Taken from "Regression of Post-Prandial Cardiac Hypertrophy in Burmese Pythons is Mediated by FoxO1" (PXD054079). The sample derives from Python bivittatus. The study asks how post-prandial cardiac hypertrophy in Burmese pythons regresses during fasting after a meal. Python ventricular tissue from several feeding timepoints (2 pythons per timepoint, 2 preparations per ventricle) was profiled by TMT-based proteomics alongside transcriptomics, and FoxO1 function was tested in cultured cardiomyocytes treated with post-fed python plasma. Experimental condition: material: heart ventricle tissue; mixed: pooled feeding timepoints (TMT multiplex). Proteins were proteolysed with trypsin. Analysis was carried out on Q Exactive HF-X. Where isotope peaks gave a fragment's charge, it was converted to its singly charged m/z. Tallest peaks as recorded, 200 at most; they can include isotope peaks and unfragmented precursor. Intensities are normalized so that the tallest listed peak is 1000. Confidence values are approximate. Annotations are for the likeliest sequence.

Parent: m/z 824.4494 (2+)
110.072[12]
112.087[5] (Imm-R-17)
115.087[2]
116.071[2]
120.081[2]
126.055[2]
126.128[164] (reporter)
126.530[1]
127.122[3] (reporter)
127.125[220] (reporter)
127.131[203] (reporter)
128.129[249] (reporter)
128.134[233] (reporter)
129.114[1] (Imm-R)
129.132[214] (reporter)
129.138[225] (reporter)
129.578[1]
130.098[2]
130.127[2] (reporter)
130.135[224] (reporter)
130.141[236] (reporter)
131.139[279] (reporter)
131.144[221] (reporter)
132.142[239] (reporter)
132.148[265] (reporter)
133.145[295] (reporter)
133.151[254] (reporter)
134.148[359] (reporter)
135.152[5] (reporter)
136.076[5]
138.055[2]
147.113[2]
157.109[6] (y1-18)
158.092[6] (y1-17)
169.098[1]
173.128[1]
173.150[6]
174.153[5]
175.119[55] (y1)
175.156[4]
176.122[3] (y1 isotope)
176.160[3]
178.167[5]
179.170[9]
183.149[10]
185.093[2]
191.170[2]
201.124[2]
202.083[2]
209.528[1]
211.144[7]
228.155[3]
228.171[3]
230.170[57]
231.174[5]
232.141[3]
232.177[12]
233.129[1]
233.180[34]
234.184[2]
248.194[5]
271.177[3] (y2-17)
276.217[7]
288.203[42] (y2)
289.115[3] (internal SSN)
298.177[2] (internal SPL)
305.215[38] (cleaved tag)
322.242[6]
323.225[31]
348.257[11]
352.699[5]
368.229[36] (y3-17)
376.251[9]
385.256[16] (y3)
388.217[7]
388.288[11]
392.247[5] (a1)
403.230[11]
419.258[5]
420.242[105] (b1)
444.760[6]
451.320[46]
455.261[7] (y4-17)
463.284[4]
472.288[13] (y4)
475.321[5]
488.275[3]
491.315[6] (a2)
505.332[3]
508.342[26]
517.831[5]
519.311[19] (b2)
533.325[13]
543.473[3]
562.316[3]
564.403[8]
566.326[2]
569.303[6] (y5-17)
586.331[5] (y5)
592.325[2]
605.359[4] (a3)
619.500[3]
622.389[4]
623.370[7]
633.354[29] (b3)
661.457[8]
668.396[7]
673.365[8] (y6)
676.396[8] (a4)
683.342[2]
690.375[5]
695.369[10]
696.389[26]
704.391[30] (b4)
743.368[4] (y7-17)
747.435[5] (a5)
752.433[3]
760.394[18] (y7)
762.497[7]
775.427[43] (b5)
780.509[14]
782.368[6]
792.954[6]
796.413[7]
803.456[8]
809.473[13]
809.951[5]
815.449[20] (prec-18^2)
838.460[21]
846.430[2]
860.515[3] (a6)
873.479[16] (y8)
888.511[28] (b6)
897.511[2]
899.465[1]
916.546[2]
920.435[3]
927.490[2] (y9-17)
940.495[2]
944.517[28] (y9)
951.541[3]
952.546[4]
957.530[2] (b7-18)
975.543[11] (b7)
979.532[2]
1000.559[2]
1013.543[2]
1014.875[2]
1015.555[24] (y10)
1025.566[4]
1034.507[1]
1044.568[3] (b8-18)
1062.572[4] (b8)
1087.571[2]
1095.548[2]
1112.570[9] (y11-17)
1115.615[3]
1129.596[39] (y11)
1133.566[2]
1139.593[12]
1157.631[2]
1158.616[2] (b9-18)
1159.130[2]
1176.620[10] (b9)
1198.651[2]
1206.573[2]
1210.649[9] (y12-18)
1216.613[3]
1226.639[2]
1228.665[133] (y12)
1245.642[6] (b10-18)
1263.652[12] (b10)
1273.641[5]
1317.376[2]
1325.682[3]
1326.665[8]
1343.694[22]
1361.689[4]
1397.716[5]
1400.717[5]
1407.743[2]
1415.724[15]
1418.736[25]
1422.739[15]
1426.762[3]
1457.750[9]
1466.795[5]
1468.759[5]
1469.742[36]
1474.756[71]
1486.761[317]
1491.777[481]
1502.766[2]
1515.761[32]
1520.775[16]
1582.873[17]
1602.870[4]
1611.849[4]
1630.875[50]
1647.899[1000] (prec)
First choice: [+304.2071]-DVNAALSSNSPLR
Match confidence: secure, 99%
Runners-up: none found
Mods: a TMTpro tag on the N-terminus | Elemental formula: C63[13C]7H119N19[15N]2O24 | Precursor error: -4.2 ppm | Share of listed intensity explained: 76% | From protein: Zinc finger CCCH domain-containing protein 7A isoform X1 (ZC3H7A, A0A9F2WGS0) | Residues: 372-384 | Precursor neutral mass: 1646.884 Da | Residues the ladder does not order: none